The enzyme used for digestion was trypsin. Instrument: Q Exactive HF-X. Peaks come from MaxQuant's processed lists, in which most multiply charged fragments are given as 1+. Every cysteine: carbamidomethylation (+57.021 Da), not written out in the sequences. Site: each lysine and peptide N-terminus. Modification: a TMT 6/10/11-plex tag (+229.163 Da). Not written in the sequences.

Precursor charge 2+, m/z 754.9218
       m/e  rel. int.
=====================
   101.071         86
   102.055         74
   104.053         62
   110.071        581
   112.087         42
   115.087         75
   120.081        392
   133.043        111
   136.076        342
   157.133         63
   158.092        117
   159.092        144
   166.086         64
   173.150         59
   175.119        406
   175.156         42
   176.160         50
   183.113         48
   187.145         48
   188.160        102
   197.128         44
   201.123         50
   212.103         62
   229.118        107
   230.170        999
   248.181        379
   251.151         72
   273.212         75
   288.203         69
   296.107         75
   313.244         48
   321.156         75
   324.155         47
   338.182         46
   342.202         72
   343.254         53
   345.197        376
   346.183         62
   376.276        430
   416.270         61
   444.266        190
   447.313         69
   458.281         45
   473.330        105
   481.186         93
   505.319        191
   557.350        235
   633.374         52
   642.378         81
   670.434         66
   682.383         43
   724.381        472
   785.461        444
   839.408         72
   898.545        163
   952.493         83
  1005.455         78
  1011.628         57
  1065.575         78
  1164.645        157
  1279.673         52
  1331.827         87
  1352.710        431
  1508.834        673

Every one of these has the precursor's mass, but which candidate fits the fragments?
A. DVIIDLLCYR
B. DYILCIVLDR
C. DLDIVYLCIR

The answer is A.

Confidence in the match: secure
Labelled peaks: 230.170 is intact tag; 1508.834 is precursor; 724.381 is y5; 785.461 is b5; 175.119 is y1; 345.197 is b1; 136.076 is immonium Y; 557.350 is b3; 444.266 is b2; 898.545 is b6; 1164.645 is y9; 158.092 is y1-NH3; 133.043 is immonium C(cam); 481.186 is y3-NH3; 952.493 is y7; 1065.575 is y8; 321.156 is y2-NH3; 839.408 is y6; 342.202 is internal-IID; 670.434 is b4; 416.270 is a2; 1011.628 is b7; 338.182 is y2; 112.087 is immonium R-NH3